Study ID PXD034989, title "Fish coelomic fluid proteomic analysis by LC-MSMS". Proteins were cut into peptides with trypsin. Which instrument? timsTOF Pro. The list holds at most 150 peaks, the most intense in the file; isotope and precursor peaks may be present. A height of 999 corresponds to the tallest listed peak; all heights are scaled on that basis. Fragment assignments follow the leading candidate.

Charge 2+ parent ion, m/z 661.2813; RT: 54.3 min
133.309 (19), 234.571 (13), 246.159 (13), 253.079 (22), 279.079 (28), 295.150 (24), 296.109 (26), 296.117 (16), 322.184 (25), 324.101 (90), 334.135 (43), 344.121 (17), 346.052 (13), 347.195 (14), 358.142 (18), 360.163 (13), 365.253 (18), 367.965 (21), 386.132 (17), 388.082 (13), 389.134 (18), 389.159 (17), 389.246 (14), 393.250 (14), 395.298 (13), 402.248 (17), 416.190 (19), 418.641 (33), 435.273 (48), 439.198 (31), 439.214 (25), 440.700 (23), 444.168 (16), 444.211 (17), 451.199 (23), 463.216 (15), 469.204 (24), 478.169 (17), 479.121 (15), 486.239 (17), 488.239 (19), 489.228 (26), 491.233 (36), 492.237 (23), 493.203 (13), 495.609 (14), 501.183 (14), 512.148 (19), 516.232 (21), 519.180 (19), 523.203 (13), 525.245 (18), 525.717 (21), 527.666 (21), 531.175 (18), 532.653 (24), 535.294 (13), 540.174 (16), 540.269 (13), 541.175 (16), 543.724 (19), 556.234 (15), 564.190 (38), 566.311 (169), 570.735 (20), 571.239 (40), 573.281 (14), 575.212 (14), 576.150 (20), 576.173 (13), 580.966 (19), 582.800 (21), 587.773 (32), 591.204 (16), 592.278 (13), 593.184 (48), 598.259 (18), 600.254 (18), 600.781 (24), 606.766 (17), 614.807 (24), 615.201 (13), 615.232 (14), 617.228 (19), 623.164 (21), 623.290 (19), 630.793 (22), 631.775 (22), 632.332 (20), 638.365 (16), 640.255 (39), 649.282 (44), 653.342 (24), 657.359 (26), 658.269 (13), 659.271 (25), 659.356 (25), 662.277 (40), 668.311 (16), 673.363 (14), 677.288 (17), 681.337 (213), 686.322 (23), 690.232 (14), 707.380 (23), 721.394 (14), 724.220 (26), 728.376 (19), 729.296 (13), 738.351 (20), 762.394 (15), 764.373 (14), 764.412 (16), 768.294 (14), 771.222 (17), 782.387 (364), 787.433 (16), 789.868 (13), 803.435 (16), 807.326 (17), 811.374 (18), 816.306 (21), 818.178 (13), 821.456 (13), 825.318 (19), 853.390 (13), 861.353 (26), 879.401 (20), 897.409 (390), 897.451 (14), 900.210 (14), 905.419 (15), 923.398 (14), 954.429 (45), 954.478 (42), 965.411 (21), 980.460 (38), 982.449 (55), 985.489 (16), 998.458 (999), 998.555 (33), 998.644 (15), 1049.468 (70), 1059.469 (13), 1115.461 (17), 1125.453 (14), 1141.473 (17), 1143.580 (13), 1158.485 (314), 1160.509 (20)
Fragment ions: {"322.18": "y2", "435.27": "y3", "566.31": "y4", "681.34": "y5", "782.39": "y6", "897.41": "y7", "998.46": "y8", "1158.49": "y9", "324.10": "b2", "540.17": "b4", "764.37": "y6-H2O", "879.40": "y7-H2O", "440.70": "y7-NH3++", "980.46": "y8-H2O", "1141.47": "y9-NH3", "570.74": "y9-H2O++", "571.24": "y9-NH3++", "296.11": "a2"}
Suggested sequence: YC[Carbamidomethyl]TDTDMLFR
Estimated probability: 0.99
Close rivals: none in contention
PTMs: carbamidomethylation on C2
Error: +0.1 ppm
Share of listed intensity explained: 51%
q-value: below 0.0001